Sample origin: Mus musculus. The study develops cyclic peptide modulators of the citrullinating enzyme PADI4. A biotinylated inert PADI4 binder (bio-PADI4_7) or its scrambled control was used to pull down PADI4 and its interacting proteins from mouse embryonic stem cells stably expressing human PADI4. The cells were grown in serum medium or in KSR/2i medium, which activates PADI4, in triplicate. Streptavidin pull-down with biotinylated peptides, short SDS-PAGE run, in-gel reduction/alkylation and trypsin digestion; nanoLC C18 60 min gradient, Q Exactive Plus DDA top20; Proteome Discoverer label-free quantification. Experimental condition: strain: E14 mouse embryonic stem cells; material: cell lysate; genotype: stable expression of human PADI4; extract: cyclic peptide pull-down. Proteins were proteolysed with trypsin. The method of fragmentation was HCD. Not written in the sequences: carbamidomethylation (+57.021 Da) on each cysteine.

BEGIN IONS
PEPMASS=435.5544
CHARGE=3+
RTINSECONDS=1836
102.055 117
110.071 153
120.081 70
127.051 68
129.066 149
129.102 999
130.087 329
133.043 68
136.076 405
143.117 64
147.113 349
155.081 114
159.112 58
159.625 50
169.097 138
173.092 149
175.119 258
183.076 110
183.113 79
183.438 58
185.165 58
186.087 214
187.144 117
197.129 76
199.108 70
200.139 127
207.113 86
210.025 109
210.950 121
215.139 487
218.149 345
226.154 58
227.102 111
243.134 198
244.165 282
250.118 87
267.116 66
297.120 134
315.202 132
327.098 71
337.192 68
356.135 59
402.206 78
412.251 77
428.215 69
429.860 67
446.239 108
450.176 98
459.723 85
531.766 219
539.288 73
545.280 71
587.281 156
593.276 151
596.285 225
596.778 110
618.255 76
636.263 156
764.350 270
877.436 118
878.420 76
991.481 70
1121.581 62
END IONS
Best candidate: LEANLKECEAK
Match confidence: secure
Competing matches: none
Mods: only the fixed ones; Molecular formula: C54H93N15O20S; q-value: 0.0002; Order not shown by the fragments: E7-E9
Annotated peaks: y1-H2O (129.10) | a2 (215.14) | y1 (147.11) | y2 (218.15) | y1-NH3 (130.09) | y6 (764.35) | y10^2+ (596.29) | y9^2+ (531.77) | b2 (243.13) | y5 (636.26) | y10-H2O^2+ (587.28) | y2-H2O (200.14) | y7 (877.44) | Imm-E (102.06) | y5-H2O (618.26) | y8 (991.48) | b4 (428.22) | Imm-C(cam) (133.04)